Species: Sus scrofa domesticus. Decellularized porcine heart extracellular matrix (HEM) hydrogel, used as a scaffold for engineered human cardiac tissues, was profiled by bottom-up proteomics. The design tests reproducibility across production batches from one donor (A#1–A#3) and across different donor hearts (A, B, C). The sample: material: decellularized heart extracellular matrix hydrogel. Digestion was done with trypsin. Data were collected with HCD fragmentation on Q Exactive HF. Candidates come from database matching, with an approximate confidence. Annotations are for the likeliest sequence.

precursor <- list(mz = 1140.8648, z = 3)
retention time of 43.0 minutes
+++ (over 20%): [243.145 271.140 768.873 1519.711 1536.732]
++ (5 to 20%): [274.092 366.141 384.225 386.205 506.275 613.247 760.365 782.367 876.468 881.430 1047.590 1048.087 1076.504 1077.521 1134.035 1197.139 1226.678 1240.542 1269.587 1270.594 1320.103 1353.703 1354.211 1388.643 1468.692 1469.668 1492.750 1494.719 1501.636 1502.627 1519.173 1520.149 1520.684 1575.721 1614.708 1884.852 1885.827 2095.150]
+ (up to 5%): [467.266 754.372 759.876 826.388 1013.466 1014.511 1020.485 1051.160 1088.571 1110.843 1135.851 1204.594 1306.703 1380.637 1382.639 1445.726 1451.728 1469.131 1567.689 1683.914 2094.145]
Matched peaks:
506.275,y4
1536.732,y13
768.873,y13^2
826.388,y14^2 +D
1076.504,y18^2
1134.035,y19^2 +D
1270.594,y21^2 +C(cam)L
1320.103,y22^2 +V
1388.643,y23^2 +H
1519.173,y25^2 +TC(cam)
1575.721,y26^2 +L
271.140,b2 +(cam)-NV
384.225,b3 +L
782.367,b6 +TC(cam)H
881.430,b7 +V
1269.587,b10 +C(cam)LD
1382.639,b11 +I
1884.852,b15
1088.571,y9-NH3
1519.711,y13-NH3
759.876,y13-H2O^2
760.365,y13-NH3^2
467.266,b4-H2O
1614.708,b27-H2O^2
243.145,a2
754.372,a6
What it could be:
1. (cam)-NVLTC(cam)HVC(cam)LDIC(cam)NIDPSC(cam)SLGSWRPSFR: 0.35